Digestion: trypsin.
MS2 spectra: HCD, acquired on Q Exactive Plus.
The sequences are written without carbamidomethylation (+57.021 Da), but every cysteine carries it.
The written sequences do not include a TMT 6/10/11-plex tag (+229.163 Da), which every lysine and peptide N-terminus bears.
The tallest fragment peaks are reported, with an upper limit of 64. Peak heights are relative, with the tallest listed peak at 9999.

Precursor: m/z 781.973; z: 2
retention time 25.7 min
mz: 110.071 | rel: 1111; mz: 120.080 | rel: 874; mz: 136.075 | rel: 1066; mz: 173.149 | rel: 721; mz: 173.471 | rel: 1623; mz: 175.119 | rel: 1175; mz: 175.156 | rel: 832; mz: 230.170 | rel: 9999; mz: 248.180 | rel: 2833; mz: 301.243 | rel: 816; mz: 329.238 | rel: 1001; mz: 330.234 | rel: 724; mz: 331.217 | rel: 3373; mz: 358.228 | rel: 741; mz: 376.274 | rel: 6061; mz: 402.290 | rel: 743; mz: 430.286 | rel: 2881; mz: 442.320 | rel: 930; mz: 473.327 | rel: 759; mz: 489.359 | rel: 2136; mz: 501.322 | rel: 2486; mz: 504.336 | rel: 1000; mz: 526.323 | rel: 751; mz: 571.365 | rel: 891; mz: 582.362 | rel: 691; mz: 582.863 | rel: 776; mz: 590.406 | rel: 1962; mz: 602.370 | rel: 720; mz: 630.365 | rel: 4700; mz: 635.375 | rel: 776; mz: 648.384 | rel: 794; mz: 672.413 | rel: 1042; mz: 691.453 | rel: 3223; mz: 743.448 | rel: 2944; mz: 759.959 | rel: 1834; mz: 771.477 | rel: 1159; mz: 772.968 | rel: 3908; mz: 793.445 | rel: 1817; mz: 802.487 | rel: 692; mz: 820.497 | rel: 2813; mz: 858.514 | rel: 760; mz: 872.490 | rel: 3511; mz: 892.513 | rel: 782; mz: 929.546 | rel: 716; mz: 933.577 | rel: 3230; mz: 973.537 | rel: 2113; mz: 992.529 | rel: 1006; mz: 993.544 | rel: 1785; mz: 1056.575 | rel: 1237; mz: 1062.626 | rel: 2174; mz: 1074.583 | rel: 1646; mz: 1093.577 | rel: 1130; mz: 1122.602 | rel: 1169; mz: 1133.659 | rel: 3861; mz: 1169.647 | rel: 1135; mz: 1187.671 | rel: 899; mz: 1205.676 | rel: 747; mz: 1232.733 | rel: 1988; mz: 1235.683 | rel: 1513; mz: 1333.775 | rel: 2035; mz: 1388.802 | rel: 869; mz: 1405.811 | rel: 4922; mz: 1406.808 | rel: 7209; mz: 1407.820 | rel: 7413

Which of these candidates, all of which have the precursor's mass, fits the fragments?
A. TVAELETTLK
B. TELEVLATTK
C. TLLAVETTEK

Best fit: A

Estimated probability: 99%
Annotation: 376.274: y1 +K | 489.359: y2 +L | 590.406: y3 +T | 691.453: y4 +T | 820.497: y5 +E | 933.577: y6 +L | 1062.626: y7 +E | 1133.659: y8 +A | 1232.733: y9 +V | 331.217: b1 +T | 430.286: b2 +V | 501.322: b3 +A | 630.365: b4 +E | 743.448: b5 +L | 872.490: b6 +E | 973.537: b7 +T | 1074.583: b8 +T | 1187.671: b9 +L | 802.487: y5-H2O | 1056.575: b8-H2O | 402.290: a2 | 473.327: a3 | 602.370: a4 | 772.968: prec-H2O(2+) | 230.170: whole tag